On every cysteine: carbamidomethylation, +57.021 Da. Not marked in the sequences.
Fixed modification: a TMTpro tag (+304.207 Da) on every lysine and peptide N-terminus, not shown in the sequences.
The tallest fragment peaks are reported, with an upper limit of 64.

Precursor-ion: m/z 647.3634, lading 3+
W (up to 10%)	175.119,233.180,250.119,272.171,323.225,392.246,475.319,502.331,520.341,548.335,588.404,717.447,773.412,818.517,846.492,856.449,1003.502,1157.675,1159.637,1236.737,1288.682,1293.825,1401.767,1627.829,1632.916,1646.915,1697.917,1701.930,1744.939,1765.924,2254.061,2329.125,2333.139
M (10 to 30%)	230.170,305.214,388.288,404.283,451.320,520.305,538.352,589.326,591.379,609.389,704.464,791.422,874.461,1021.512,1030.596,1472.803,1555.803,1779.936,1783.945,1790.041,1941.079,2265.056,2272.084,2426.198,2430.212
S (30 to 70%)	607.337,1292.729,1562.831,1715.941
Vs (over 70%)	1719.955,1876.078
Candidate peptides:
  VALEEM[+15.9949]ENKPR [90%]
Formula: C71[13C]14H144N18[15N]4O26S
Monoisotopic mass: 1939.0694 Da
Precursor mass error: -0.5 ppm
Explained intensity: 13%
Bond coverage: 8 of 10
From protein: E3 ubiquitin-protein ligase UBR4 (Ubr4, Q2TL32)
Annotated peaks: 175.119 = y1, 272.171 = y2, 305.214 = tag ion, 404.283 = b1, 475.319 = b2, 588.404 = b3, 717.447 = b4, 818.517 = y4, 846.492 = b5, 1030.596 = y6-64, 1159.637 = y7-64, 1288.682 = y8-64, 1401.767 = y9-64, 1472.803 = y10-64

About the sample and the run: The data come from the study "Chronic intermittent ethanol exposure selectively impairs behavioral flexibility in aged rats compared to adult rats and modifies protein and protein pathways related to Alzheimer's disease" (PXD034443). The sample material stems from Rattus norvegicus. Cleavage enzyme: trypsin. Measured on Q Exactive HF.